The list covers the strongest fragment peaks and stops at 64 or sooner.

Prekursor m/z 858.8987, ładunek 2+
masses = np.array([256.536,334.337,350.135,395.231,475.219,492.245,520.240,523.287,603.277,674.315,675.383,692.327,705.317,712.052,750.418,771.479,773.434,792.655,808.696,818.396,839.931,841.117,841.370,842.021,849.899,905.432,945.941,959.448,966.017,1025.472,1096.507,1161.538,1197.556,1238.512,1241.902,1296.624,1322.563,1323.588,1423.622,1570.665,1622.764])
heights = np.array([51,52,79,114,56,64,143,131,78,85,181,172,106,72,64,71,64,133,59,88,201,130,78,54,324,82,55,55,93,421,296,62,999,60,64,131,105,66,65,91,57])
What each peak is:
350.135: b3+
395.231: y3+
492.245: a5+
520.240: b5+
523.287: y4+
603.277: b6-H2O+
674.315: b7-H2O+
692.327: b7+
750.418: y6+
849.899: precursor-H2O++
1025.472: y8+
1096.507: y9+
1197.556: y10+
1296.624: y11+
1322.563: b12+
1423.622: b13+
1570.665: b14+
Shortlist:
1. YADAVTAC[Carbamidomethyl]DNIQTFK (prob. 0.99)
PTMs: carbamidomethylation on C8
Elemental formula: C74H113N19O26S
Calculated mass: 1715.7825 Da
Matched intensity: 63%
Bond coverage: 10 of 14
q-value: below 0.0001
Precursor neutral mass: 1715.783 Da

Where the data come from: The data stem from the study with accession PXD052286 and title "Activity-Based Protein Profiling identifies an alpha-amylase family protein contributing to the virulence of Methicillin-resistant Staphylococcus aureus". The biological material was derived from Staphylococcus aureus. Sample conditions: strain: USA300 JE2; material: cells; medium: tryptic soy agar with 100 mM MgCl2; time: 24 h growth; extract: streptavidin enrichment of probe-labelled proteins. Proteins were digested with trypsin. Instrument: LTQ Orbitrap; fragmentation: CID.